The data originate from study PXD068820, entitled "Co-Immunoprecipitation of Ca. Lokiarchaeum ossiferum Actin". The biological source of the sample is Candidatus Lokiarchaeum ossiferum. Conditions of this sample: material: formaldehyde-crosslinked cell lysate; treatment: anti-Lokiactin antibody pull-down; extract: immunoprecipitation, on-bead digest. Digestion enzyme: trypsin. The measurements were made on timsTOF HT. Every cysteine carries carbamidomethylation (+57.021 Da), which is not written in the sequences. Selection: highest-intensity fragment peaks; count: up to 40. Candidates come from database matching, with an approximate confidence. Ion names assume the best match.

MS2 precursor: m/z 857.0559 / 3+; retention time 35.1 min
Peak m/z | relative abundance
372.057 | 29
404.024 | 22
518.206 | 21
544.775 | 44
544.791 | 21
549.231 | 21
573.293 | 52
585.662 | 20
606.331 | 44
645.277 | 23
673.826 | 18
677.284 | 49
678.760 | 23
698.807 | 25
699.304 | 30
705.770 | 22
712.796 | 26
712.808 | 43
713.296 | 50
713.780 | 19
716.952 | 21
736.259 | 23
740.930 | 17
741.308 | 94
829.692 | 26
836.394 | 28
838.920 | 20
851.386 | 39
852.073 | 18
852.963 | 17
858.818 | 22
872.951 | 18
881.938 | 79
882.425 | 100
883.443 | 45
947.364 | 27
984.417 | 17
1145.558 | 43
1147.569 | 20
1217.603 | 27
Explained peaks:
- 606.33: y5
- 544.78: y10++
- 1145.56: y11 +G
- 573.29: y11++
- 677.28: b11++
- 712.80: b12++ +A
- 741.31: b13++ +G
- 851.39: precursor-NH3+++
Ranked matches:
1. SIEMHHEAM[+15.9949]QE[+14.0157]AGPGDNVGFNIR [very low]
2. SIEMHHE[+14.0157]AM[+15.9949]QEAGPGDNVGFNIR [very low]
3. SIE[+14.0157]MHHEAM[+15.9949]QEAGPGDNVGFNIR [very low]
4. SIE[+14.0157]M[+15.9949]HHEAMQEAGPGDNVGFNIR [very low]